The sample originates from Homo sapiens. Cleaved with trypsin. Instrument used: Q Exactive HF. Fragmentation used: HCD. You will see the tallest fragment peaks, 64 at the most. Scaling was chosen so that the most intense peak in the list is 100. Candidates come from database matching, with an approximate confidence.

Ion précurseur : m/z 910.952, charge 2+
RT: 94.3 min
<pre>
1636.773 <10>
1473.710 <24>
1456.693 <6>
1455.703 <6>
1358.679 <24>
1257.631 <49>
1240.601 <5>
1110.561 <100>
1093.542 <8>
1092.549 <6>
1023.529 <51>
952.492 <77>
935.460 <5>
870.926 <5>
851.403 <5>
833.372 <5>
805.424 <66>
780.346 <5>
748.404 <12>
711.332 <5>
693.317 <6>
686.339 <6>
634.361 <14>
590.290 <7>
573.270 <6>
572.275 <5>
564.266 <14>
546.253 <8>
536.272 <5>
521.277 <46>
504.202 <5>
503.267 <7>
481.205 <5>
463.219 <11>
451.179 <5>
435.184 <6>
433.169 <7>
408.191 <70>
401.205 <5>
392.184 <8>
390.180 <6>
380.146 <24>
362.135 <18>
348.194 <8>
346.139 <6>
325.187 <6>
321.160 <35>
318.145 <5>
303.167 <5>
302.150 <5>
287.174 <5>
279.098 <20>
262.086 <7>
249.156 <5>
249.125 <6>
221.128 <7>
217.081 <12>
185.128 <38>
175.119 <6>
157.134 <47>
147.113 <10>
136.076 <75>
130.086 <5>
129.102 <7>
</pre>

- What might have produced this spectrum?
  ALYDTFSAFGNILSC(pam)K (0.99)

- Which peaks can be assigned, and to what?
  1110.561  y_10+
952.492  y_8+
136.076  Imm-Y
408.191  y_3+
805.424  y_7+
1023.529  y_9+
1257.631  y_11+
157.134  a_2+
521.277  y_4+
185.128  b_2+
321.160  y_2+
1473.710  y_13+
1358.679  y_12+
380.146  int YDT
279.098  int YD
362.135  int YDT-H2O
634.361  y_5+
564.266  b_5+
217.081  int DT
748.404  y_6+
463.219  b_4+
147.113  y_1+
1636.773  y_14+
392.184  int LYD
1093.542  y_10-NH3+
546.253  b_5-H2O+
348.194  b_3+
262.086  int SC(pam)
129.102  y_1-H2O+
503.267  y_4-H2O+
221.128  int TF-CO
249.125  int TF
1092.549  y_10-H2O+
390.180  y_3-H2O+
1455.703  y_13-H2O+
536.272  a_5+
711.332  b_6+
935.460  y_8-NH3+
130.086  y_1-NH3+
1240.601  y_11-NH3+